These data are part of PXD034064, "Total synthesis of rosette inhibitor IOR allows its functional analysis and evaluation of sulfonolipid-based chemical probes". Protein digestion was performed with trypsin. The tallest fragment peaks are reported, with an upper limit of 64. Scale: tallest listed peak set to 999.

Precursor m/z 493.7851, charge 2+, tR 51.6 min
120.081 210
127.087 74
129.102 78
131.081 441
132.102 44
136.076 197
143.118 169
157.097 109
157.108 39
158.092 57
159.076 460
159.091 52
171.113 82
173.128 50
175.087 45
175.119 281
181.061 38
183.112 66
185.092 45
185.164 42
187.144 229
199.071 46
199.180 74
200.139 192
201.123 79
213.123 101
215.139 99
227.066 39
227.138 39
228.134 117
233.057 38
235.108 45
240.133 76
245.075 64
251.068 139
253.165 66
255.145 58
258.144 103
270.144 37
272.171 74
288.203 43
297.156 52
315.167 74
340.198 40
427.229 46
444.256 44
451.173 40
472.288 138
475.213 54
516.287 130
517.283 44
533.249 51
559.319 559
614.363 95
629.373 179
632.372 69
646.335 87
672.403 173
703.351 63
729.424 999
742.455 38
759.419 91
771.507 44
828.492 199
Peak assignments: {"272.171": "y2 +RP", "472.288": "y4 +SL", "559.319": "y5 +S", "672.403": "y6 +L", "729.424": "y7 +G", "828.492": "y8 +V", "159.076": "b2 +SA", "258.144": "b3 +V", "315.167": "b4 +G", "255.145": "y2-NH3", "240.133": "b3-H2O", "297.156": "b4-H2O", "131.081": "a2", "129.102": "int VG-CO", "143.118": "int AV-CO", "157.097": "int VG", "171.113": "int AV", "173.128": "int LS-CO", "183.112": "int LS-H2O", "201.123": "int LS", "228.134": "int AVG", "444.256": "int SSLR"}
Call: SAVGLSSLRP
Conf.: firm
Calculated mass: 985.5556 Da
Error: +0.0 ppm
Share of listed intensity explained: 55%
Backbone bonds with an ion: 6 of 9
Observed mass: 985.556 Da
Order taken from the database: S1-A2, S7-L8, R9-P10